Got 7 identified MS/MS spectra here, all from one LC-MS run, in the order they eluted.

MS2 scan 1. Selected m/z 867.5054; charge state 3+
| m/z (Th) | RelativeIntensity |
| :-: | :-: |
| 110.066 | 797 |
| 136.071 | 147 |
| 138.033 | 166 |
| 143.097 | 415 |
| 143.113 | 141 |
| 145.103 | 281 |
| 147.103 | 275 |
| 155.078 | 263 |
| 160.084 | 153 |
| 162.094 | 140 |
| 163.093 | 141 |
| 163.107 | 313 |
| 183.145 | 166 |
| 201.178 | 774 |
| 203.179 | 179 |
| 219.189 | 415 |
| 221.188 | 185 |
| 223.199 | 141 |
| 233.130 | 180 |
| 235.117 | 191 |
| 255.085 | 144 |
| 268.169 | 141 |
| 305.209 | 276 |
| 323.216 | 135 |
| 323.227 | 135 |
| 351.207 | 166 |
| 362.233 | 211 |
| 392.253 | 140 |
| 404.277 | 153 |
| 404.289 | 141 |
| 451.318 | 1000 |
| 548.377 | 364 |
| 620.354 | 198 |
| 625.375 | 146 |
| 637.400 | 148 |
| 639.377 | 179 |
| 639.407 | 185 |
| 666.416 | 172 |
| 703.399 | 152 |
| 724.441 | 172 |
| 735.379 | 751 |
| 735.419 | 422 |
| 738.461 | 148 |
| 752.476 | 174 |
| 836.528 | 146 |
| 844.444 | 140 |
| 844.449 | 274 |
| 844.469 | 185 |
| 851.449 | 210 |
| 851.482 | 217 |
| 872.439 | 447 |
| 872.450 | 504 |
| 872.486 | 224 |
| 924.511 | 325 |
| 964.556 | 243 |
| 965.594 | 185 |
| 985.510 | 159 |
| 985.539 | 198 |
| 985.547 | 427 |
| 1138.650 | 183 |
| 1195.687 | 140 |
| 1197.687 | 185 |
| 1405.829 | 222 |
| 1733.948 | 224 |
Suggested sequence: [iTRAQ8plex]-SLDDHLPLPGITIGDIGMK[iTRAQ8plex]
Estimated probability: 99%
Chemical formula: C102[13C]14H194N28[15N]2O34S | Precursor error: +16.9 ppm | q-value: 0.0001
Peak labels:
| m/z | ion |
|---|---|
| 451.318 | y(1) |
| 639.377 | y(3) |
| 752.476 | y(4) |
| 924.511 | y(6) |
| 1138.650 | y(8) |
| 1405.829 | y(11) |
| 703.399 | y(11)²⁺ |
| 620.354 | b(3) |
| 735.379 | b(4) |
| 872.439 | b(5) |
| 985.539 | b(6) |
| 1733.948 | b(14) |
| 844.444 | a(5) |

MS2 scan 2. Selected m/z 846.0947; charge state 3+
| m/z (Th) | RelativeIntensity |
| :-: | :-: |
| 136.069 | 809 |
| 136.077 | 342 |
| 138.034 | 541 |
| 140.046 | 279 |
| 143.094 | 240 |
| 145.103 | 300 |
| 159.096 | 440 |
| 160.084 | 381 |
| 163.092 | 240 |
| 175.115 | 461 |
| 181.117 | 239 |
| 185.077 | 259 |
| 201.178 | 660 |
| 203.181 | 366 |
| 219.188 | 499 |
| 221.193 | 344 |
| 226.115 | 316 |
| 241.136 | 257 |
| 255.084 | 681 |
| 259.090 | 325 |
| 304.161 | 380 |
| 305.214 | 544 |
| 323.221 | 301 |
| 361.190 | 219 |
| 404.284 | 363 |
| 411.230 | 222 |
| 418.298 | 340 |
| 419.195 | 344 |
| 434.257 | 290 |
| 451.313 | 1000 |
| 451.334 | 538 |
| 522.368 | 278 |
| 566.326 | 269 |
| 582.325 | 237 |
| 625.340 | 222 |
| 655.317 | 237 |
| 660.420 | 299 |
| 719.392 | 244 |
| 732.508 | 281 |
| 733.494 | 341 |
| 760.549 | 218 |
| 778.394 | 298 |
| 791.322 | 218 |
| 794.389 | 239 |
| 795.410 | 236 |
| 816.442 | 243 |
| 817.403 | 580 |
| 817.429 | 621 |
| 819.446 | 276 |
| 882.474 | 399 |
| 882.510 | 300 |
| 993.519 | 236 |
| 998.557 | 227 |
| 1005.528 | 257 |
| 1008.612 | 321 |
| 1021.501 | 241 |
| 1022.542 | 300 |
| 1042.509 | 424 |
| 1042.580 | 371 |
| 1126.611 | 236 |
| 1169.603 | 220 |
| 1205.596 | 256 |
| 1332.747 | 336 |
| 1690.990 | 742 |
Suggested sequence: [iTRAQ8plex]-YFSDPQYYFQVNDQYVR
Estimated probability: 90%
Chemical formula: C112[13C]7H162N27[15N]O34 | Precursor error: +24.0 ppm | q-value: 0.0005
Peak labels:
| m/z | ion |
|---|---|
| 794.389 | y(6) |
| 1021.501 | y(8) |
| 817.403 | b(4) |
| 1042.509 | b(6) |
| 1205.596 | b(7) |
| 136.077 | Y immonium |
| 305.214 | cleaved tag |

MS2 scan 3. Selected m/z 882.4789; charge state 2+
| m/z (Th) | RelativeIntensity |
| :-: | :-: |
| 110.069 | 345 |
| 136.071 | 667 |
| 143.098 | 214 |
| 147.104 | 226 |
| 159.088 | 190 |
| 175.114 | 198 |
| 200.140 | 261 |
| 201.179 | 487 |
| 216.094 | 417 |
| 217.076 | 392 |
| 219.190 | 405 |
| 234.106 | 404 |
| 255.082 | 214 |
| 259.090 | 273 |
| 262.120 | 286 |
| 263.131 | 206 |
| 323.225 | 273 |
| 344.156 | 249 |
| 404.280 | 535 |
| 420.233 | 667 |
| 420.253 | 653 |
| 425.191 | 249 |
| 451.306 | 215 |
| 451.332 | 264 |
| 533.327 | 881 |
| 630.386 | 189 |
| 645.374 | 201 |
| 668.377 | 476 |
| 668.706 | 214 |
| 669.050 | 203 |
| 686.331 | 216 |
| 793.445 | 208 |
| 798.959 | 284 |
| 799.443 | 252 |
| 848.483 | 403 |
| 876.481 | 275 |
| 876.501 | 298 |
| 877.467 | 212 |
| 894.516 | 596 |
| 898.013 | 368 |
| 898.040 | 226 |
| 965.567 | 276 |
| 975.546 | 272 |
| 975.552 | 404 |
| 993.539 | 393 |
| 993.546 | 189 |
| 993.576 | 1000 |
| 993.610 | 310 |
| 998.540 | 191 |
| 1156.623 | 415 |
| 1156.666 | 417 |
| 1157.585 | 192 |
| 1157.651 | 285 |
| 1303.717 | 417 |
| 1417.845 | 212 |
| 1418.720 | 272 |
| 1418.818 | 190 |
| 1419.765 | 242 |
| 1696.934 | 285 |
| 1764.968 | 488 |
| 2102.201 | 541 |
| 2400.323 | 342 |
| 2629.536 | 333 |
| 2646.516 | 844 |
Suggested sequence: [iTRAQ8plex]-DLPYTVYFNIQS
Estimated probability: 99%
Chemical formula: C76[13C]7H122N17[15N]O24 | Precursor error: +19.7 ppm | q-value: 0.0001
Peak labels:
| m/z | ion |
|---|---|
| 234.106 | y(2) |
| 420.233 | b(1) |
| 533.327 | b(2) |
| 630.386 | b(3) |
| 793.445 | b(4) |
| 993.546 | b(6) |
| 1156.623 | b(7) |
| 216.094 | y(2)-H2O |
| 876.481 | b(5)-H2O |
| 975.546 | b(6)-H2O |
| 965.567 | a(6) |

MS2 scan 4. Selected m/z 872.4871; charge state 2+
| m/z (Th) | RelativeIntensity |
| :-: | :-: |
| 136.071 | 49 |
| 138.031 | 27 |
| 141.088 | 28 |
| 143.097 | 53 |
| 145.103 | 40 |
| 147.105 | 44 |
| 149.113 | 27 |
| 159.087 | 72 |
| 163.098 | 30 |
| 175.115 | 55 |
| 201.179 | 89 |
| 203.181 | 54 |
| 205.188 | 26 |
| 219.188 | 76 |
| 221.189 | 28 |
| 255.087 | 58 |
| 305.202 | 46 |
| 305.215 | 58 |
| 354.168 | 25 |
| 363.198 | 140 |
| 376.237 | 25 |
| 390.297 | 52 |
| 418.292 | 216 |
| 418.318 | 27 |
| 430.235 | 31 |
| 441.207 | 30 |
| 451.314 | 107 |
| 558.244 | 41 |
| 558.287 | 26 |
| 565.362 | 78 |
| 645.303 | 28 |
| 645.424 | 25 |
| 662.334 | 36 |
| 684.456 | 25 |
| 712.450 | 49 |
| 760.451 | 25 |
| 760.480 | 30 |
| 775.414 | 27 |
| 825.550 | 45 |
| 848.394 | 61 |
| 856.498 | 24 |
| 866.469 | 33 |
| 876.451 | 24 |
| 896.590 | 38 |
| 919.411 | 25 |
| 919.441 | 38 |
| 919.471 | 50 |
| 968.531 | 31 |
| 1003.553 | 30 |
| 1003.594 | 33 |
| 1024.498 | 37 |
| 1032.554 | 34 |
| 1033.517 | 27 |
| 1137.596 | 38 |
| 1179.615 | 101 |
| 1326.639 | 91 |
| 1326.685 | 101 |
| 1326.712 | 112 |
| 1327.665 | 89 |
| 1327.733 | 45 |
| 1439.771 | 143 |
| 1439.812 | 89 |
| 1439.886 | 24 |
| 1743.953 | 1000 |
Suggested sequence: [iTRAQ8plex]-IFFIAWSPDTSR
Estimated probability: 90%
Chemical formula: C76[13C]7H122N19[15N]O21 | Precursor error: +17.1 ppm | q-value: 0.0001
Peak labels:
| m/z | ion |
|---|---|
| 363.198 | y(3) |
| 848.394 | y(7) |
| 919.441 | y(8) |
| 1326.639 | y(11) |
| 418.292 | b(1) |
| 565.362 | b(2) |
| 558.244 | y(5)-NH3 |
| 390.297 | a(1) |

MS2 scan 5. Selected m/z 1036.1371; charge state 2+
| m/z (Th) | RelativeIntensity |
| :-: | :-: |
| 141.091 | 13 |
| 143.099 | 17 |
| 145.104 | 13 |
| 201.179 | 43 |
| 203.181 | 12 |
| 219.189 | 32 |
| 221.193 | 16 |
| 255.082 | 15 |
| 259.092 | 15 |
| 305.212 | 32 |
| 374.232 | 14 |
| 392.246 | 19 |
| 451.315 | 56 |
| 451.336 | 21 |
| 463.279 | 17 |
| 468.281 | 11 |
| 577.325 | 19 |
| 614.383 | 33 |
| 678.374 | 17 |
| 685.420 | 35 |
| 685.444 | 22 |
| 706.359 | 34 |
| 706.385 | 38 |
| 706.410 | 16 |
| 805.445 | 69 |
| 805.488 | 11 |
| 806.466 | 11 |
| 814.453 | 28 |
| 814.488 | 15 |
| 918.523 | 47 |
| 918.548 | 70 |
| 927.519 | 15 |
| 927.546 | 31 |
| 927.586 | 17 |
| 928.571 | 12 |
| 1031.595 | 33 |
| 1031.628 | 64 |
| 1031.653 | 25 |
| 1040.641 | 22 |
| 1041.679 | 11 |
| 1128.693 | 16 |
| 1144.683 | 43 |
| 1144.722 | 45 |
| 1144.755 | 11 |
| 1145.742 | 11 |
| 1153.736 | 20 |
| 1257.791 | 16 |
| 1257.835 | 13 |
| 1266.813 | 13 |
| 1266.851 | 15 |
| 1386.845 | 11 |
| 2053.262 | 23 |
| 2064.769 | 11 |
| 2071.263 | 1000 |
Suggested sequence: [iTRAQ8plex]-SANEVLLIIEAYK[iTRAQ8plex]
Estimated probability: 99%
Chemical formula: C81[13C]14H159N21[15N]2O27 | Precursor error: +19.8 ppm | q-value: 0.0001
Peak labels:
| m/z | ion |
|---|---|
| 451.315 | y(1) |
| 614.383 | y(2) |
| 685.420 | y(3) |
| 814.453 | y(4) |
| 927.546 | y(5) |
| 1040.641 | y(6) |
| 1153.736 | y(7) |
| 1266.813 | y(8) |
| 392.246 | b(1) |
| 463.279 | b(2) |
| 577.325 | b(3) |
| 706.359 | b(4) |
| 805.445 | b(5) |
| 918.523 | b(6) |
| 1031.595 | b(7) |
| 1144.683 | b(8) |
| 1257.791 | b(9) |
| 678.374 | a(4) |
| 305.212 | cleaved tag |

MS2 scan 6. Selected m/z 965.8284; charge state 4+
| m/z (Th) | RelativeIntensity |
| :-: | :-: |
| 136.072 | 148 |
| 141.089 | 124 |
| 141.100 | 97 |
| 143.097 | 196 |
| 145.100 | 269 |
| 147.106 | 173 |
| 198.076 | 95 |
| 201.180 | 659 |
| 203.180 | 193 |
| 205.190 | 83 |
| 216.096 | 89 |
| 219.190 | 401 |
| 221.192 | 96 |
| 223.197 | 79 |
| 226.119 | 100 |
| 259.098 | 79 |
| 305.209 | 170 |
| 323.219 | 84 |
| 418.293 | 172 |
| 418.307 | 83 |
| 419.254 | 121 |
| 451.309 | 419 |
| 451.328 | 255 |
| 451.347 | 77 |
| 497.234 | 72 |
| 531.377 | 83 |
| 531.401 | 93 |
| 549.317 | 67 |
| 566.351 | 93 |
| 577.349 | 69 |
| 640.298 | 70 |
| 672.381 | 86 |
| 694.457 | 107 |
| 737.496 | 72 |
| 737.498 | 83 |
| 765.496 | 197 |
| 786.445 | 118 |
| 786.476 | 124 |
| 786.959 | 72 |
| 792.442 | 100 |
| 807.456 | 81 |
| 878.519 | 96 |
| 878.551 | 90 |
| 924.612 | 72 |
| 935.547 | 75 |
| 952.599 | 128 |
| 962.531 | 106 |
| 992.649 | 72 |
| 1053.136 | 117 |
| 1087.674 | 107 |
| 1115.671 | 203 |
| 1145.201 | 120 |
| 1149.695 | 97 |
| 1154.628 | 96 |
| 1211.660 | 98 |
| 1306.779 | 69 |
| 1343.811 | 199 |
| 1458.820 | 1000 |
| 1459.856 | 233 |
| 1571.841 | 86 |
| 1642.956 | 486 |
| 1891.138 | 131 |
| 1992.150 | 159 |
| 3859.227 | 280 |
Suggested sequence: [iTRAQ8plex]-K[iTRAQ8plex]SQYLDDIAILTGGTVIREEVGLTLDK[iTRAQ8plex]
Estimated probability: 90%
Chemical formula: C151[13C]21H291N42[15N]3O53 | Precursor error: +19.9 ppm | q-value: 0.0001
Peak labels:
| m/z | ion |
|---|---|
| 451.328 | y(1) |
| 566.351 | y(2) |
| 1992.150 | y(16) |
| 1053.136 | y(17)²⁺ |
| 1145.201 | y(19)²⁺ |
| 737.498 | b(1) |
| 952.599 | b(3) |
| 1115.671 | b(4) |
| 1343.811 | b(6) |
| 672.381 | b(6)²⁺ |
| 1458.820 | b(7) |
| 786.445 | b(8)²⁺ |
| 1642.956 | b(9) |
| 878.519 | b(10)²⁺ |
| 549.317 | y(2)-NH3 |
| 924.612 | a(3) |
| 1087.674 | a(4) |

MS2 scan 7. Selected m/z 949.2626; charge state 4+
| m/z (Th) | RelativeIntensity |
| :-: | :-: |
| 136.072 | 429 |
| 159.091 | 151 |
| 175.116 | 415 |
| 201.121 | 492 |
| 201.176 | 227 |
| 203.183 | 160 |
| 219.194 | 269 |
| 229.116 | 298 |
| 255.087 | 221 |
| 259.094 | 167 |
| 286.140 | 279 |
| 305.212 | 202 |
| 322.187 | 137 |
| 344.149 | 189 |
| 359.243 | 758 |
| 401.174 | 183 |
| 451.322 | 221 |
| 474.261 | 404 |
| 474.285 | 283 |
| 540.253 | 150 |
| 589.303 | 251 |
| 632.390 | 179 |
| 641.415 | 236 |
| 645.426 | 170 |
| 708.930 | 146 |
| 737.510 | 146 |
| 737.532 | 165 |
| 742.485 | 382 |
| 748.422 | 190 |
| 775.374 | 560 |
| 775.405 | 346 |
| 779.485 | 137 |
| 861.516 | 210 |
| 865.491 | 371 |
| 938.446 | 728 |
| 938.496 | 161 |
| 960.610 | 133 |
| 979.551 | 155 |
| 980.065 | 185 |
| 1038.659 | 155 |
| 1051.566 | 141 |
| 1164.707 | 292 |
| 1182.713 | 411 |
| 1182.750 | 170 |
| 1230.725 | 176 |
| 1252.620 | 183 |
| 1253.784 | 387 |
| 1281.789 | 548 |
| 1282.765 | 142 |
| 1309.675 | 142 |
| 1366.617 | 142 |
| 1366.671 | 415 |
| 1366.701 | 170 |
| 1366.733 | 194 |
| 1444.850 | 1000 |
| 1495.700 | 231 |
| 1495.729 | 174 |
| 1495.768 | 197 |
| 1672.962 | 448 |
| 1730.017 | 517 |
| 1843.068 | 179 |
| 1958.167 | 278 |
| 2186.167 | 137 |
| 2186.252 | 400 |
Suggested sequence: [iTRAQ8plex]-K[iTRAQ8plex]GPFGSVYLDGIDLDIEGGSNLYWDDLAR
Estimated probability: 99%
Chemical formula: C158[13C]14H261N41[15N]2O53 | Precursor error: +19.8 ppm | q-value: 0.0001
Peak labels:
| m/z | ion |
|---|---|
| 175.116 | y(1) |
| 359.243 | y(3) |
| 474.261 | y(4) |
| 589.303 | y(5) |
| 775.374 | y(6) |
| 938.446 | y(7) |
| 1252.620 | y(10) |
| 1366.617 | y(12) |
| 1495.700 | y(13) |
| 737.510 | b(1) |
| 1038.659 | b(4) |
| 1182.713 | b(6) |
| 1281.789 | b(7) |
| 1444.850 | b(8) |
| 1672.962 | b(10) |
| 865.491 | b(11)²⁺ |
| 1843.068 | b(12) |
| 979.551 | b(13)²⁺ |
| 2186.167 | b(15) |
| 286.140 | y(5)-H2O²⁺ |
| 1164.707 | b(6)-H2O |
| 632.390 | b(7)-H2O²⁺ |
| 1253.784 | a(7) |
| 344.149 | DLD internal |
| 159.091 | W immonium |
| 305.212 | cleaved tag |

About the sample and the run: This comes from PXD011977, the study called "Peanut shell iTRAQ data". Species: Arachis hypogaea. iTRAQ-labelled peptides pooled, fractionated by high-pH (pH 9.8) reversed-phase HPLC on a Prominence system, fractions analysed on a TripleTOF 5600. Recorded for this sample: run type: fraction series; material: shell; extract: high-pH reversed-phase peptide fraction; itraq channels: mixed treatment conditions. Protease for the digest: trypsin. Instrument of acquisition: TripleTOF 5600.